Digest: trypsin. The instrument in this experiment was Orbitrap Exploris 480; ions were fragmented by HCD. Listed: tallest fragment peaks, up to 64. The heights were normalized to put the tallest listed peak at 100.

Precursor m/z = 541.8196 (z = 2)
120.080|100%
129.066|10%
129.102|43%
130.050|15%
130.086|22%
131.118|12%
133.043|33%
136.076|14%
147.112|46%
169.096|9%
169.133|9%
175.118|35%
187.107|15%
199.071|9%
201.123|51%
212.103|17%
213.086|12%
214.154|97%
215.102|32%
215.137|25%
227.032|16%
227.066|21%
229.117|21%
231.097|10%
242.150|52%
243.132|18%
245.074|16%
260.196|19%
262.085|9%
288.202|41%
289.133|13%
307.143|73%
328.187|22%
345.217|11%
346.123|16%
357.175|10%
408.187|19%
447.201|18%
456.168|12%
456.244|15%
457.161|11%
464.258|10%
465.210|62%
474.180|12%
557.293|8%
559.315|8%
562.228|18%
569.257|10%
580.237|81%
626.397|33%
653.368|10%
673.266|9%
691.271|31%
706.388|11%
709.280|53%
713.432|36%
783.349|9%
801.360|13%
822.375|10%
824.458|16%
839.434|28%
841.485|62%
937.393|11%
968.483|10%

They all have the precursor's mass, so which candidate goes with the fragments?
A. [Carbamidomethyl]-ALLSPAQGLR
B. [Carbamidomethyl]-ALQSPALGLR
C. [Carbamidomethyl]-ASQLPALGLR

Candidate B. Per candidate, the matched b and y ions number 5 for A, 7 for B and 4 for C.

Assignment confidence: fairly high, 85%
Peak annotations: 129.066 is b1; 175.118 is y1; 214.154 is a2; 242.150 is b2; 288.202 is y2; 626.397 is y6; 713.432 is y7; 824.458 is y8-NH3; 841.485 is y8